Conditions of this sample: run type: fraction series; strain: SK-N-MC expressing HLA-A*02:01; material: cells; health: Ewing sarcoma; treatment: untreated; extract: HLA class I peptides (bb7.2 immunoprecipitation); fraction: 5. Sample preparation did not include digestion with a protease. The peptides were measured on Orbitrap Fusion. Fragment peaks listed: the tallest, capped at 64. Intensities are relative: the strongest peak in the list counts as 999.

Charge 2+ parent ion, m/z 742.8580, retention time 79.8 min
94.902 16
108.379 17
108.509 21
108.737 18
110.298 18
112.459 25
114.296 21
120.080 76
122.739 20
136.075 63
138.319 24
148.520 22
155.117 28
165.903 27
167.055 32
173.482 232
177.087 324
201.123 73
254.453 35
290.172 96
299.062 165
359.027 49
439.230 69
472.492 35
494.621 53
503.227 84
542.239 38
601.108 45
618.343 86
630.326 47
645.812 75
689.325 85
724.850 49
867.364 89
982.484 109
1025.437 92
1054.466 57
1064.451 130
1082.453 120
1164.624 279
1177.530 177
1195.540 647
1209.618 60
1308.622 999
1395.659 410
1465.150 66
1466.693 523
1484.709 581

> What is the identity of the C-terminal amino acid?
Alanine (A).

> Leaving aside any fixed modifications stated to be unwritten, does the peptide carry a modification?
Yes, modified as follows: oxidation on M3.

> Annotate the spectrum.
136.08 is immonium Y; 177.09 is y2; 201.12 is LS internal; 290.17 is y3; 439.23 is b6-CH4SO; 503.23 is b6; 542.24 is b7-H2O; 618.34 is y7; 867.36 is b10; 982.48 is y11; 1025.44 is b12; 1054.47 is a13; 1064.45 is b13-H2O; 1082.45 is b13; 1177.53 is b14-H2O; 1195.54 is b14; 1209.62 is y14; 1308.62 is b15; 1395.66 is b16; 1484.71 is precursor

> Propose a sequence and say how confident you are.
  GAM(+15.99)GGLGSGYGTGLLSA (confidence 0.99)

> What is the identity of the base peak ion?
Identity of m/z 1308.622: b15 - the first 15 residues (GAMGGLGSGYGTGLL), charge 1+.